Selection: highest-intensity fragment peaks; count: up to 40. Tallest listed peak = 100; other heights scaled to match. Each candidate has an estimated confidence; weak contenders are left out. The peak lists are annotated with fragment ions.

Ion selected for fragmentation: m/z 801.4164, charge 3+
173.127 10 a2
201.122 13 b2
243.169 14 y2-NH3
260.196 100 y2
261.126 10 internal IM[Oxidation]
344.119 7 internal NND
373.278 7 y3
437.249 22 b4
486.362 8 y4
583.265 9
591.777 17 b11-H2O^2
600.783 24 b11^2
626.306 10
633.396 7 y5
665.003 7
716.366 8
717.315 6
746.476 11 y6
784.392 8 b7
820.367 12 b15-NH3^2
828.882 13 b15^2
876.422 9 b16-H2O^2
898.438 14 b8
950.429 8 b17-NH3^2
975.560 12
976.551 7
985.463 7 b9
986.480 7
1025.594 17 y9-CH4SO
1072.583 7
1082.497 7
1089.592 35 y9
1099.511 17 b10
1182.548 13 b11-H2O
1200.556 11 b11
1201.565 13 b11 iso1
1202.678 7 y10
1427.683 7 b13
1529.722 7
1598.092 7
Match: SIVHPSYNSNTLNNDIM[Oxidation]LIKL [very high, 99%]
Formula: C105H172N28O34S
Calculated monoisotopic mass: 2401.2311 Da
Error: -1.6 ppm
Matched intensity: 83%
Bond coverage: 14 of 20
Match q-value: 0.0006
Specificity: one end was not made by the enzyme
Residues whose order the peaks leave open: S1-I2, V3-H4, P5-Y7, N14-D15, K20-L21

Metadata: Organism of origin: Mycolicibacterium smegmatis. Sample details: material: cells; genotype: CarD-FLAG; treatment: anhydrotetracycline induction; dose: 1 ng/mL anhydrotetracycline; time: stationary phase (24 h); medium: Middlebrook 7H9 with 0.2% glycerol and 0.05% Tween 80; extract: anti-FLAG immunoprecipitation eluate. Enzyme: trypsin. MS/MS on Orbitrap Fusion Lumos, fragmentation by HCD.